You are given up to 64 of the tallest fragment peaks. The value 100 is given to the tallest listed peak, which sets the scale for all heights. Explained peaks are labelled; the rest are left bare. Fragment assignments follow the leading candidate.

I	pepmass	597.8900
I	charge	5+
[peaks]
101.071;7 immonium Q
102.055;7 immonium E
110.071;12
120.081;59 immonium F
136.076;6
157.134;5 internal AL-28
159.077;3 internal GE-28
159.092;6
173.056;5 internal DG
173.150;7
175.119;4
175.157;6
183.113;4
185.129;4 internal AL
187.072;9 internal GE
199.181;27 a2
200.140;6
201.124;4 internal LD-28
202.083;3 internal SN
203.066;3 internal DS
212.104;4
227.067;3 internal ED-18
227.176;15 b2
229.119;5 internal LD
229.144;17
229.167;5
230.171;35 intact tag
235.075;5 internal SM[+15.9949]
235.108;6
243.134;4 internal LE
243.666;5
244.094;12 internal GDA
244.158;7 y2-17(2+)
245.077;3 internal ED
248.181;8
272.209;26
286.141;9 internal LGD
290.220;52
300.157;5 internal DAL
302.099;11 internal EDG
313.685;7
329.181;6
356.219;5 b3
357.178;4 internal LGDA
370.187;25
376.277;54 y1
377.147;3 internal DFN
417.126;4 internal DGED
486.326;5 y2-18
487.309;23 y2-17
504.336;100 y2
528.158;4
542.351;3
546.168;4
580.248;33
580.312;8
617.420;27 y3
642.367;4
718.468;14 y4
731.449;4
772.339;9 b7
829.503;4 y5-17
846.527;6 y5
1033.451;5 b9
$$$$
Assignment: LLEDGEDFNLGDALDSSNSM[+15.9949]QTIQK[+229.1629] [90%]
Monoisotopic mass: 2984.4124 Da
Error: +0.4 ppm
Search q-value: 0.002
Precursor neutral mass: 2984.414 Da
Stretches of unproven order: D4-D7, F8-N9, L10-M20

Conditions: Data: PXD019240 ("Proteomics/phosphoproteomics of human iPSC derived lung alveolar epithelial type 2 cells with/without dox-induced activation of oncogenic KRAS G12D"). The sample was obtained from Homo sapiens. The sample: strain: iPSC line with NKX2-1 GFP and SFTPC tdTomato reporters; material: iPSC-derived alveolar epithelial type 2 cells; genotype: doxycycline-inducible KRAS G12D in AAVS1; extract: whole proteome; tmt mix: doxycycline vs vehicle. Proteolysis: trypsin. For these measurements the instrument was Q Exactive HF-X. Multiply charged fragments may be listed at their singly charged m/z, since the data were charge-deconvoluted.